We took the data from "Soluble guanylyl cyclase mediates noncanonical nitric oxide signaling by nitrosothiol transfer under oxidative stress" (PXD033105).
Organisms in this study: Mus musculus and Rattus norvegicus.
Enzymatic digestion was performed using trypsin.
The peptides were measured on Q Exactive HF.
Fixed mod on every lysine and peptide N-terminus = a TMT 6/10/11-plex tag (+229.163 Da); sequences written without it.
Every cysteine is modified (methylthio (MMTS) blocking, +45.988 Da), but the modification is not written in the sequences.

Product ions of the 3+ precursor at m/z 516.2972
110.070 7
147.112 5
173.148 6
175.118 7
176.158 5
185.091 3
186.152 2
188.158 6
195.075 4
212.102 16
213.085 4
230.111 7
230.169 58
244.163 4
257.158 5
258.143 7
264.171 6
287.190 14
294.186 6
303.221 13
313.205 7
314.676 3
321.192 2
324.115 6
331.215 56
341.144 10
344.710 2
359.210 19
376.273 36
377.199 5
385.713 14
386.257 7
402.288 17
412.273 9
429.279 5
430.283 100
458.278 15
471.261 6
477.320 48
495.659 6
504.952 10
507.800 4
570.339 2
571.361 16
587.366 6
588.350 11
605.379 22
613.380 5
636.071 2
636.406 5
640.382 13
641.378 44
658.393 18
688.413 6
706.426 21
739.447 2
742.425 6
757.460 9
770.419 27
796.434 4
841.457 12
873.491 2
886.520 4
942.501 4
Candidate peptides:
#1 TVPNEATQTK	0.99
Modified residues: only the fixed ones; Elemental formula: C61[13C]8H117N15[15N]2O22; Calculated mass: 1545.8768 Da; Mass error: -4.5 ppm; Share of listed intensity explained: 67%; Backbone bonds with an ion: 8 of 9; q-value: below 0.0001; Protein match: Neural cell adhesion molecule 1 (Ncam1, P13596); Observed mass: 1545.870 Da
Assigned peaks: 212.102 -> internal PN; 230.111 -> internal TQ; 230.169 -> intact tag; 294.186 -> y(3)-H2O 2+; 303.221 -> a(1); 331.215 -> b(1); 341.144 -> internal PNE; 344.710 -> y(4)-H2O 2+; 376.273 -> y(1); 402.288 -> a(2); 412.273 -> b(2)-H2O; 430.283 -> b(2); 477.320 -> y(2); 587.366 -> y(3)-H2O; 588.350 -> y(3)-NH3; 605.379 -> y(3); 613.380 -> a(4); 641.378 -> b(4); 688.413 -> y(4)-H2O; 706.426 -> y(4); 742.425 -> a(5); 770.419 -> b(5); 841.457 -> b(6); 942.501 -> b(7)